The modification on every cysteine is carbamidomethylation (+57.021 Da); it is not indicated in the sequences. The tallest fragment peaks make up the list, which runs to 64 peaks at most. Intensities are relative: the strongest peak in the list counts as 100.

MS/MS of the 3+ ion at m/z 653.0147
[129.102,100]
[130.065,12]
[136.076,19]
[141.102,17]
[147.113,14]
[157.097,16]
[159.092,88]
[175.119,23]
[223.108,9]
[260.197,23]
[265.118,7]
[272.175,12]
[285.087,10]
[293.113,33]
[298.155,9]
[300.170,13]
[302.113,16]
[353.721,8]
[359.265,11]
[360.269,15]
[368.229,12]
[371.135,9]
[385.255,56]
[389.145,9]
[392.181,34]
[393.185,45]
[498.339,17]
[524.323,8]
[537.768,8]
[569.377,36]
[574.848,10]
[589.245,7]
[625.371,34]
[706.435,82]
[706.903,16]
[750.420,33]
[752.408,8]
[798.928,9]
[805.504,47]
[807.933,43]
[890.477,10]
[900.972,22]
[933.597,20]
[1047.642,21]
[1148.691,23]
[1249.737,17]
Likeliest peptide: (carb)-IWDSYTTNKVHAIPLR (99%)
Modified residues: carbamylation on the N-terminus | Intensity explained: 74% | Bonds covered: 14 of 15
Peak labels: 129.102 = a1, 136.076 = imm. Y, 157.097 = b1, 159.092 = imm. W, 175.119 = y1, 265.118 = int YT, 302.113 = int WD, 353.721 = y6++, 368.229 = y3-NH3, 371.135 = int WDS-H2O, 385.255 = y3, 389.145 = int WDS, 498.339 = y4, 524.323 = y9++, 569.377 = y5, 574.848 = y10++, 625.371 = y11++, 706.435 = y6, 706.903 = y12++, 750.420 = y13++, 798.928 = y14-H2O++, 805.504 = y7, 807.933 = y14++, 900.972 = y15++, 933.597 = y8, 1047.642 = y9, 1148.691 = y10, 1249.737 = y11

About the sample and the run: The sample material stems from Homo sapiens. Recorded for this sample: clinical group: histologically normal; time: adult; material: natural killer cells; extract: basic reversed-phase peptide fractionation; method: basic reversed-phase fractionation, LTQ Orbitrap Elite; fraction: 25. Spectra were acquired by HCD fragmentation.